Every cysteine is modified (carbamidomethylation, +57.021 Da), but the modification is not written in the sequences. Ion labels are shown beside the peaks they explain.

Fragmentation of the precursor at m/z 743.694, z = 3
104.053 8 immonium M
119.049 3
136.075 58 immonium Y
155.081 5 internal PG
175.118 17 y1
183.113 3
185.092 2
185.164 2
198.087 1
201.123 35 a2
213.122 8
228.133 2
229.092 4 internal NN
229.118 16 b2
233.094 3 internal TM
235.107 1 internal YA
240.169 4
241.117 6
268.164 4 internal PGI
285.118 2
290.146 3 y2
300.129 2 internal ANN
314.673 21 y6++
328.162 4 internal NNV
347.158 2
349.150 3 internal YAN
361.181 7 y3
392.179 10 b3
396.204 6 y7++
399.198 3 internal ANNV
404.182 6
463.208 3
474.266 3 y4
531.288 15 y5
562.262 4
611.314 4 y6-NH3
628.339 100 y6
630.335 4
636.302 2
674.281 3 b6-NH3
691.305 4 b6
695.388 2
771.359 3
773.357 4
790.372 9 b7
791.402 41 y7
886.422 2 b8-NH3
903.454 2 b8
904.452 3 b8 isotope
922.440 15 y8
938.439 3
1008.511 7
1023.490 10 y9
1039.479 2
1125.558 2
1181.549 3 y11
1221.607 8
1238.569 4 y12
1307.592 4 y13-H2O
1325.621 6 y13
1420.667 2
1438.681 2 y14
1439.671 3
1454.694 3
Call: DLYANNVLSGGTTMYPGIADR as its M+1 isotope
ID confidence: 90%
Formula: C96H150N26O33S; Calculated monoisotopic mass: 2227.0579 Da

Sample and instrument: The material is from Homo sapiens. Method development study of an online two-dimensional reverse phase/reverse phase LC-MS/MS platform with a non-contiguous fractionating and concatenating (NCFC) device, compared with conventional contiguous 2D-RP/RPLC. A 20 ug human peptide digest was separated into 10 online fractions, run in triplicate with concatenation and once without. Sample details: fraction: 09. Proteins were subjected to digestion with trypsin. Method used for fragmentation: HCD.